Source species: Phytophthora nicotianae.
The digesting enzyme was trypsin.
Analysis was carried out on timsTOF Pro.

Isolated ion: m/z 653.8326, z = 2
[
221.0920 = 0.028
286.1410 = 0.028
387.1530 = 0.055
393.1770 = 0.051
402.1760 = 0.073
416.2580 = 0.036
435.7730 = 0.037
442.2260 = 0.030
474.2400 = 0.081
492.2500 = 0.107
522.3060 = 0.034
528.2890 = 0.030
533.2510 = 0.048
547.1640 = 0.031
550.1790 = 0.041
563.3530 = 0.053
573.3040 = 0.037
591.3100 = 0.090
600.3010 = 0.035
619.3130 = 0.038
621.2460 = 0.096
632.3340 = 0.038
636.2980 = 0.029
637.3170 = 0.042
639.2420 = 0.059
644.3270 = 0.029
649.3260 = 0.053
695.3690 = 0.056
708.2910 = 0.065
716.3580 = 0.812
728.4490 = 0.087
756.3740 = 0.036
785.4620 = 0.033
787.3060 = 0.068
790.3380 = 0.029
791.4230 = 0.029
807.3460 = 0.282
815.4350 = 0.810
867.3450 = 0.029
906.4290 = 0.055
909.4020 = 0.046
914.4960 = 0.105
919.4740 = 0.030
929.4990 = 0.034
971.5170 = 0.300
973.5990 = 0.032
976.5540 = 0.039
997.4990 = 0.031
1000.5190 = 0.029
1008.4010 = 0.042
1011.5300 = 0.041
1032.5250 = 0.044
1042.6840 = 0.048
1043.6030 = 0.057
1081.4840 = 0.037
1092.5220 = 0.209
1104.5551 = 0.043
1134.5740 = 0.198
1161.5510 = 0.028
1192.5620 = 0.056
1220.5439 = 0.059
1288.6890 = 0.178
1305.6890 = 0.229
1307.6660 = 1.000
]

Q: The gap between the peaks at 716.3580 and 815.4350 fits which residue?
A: A residue mass of 99.0684, that of valine (V), matches the observed gap of 99.0770.

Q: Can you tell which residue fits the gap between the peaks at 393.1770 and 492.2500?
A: The residue matching the gap of 99.0730 is valine (V), residue mass 99.0684.

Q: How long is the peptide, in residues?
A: Its length is 12 residues.

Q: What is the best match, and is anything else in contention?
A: TAYGVVPIEDSR (confidence 99%)

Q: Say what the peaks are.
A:
619.3130  y5
716.3580  y6
815.4350  y7
914.4960  y8
971.5170  y9
1134.5740  y10
393.1770  b4
492.2500  b5
591.3100  b6
474.2400  b5-H2O
573.3040  b6-H2O